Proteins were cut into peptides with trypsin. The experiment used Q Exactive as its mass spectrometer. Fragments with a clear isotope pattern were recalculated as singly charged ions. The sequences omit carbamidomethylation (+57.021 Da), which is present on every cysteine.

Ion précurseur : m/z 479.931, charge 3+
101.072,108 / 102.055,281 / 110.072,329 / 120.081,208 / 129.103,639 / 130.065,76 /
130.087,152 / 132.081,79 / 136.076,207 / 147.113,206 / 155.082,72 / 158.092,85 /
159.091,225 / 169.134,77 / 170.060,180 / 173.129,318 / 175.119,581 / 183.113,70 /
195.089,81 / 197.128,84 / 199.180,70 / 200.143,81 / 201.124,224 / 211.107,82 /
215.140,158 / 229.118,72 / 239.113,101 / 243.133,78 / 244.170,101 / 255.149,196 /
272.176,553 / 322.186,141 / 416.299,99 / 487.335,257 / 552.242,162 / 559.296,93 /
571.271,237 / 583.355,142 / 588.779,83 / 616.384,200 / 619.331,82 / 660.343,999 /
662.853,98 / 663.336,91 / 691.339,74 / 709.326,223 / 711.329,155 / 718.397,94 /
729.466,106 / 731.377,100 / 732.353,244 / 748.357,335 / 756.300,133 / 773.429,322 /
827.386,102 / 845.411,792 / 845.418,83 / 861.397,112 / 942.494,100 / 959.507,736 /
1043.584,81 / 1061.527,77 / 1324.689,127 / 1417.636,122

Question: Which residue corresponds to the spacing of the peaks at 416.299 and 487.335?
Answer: Gap 71.036: alanine (A), residue mass 71.037.

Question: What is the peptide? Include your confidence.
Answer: LSGHNAELEAIKR
ID confidence: 0.99

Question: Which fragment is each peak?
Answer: 175.119: y1, 110.072: imm(H), 173.129: a2, 102.055: imm(E), 487.335: y4, 201.124: b2, 709.326: b7, 616.384: y5, 1324.689: y12, 729.466: y6, 244.170: y4++, 416.299: y3, 662.853: y12++, 158.092: y1-NH3, 619.331: y11++, 1043.584: y9, 183.113: b2-H2O

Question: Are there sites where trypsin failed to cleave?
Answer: Missed cleavage count: 1; located after K12.

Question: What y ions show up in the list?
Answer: y1, y3, y4, y5, y6, y9, y11 and y12.

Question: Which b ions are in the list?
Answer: b2 and b7.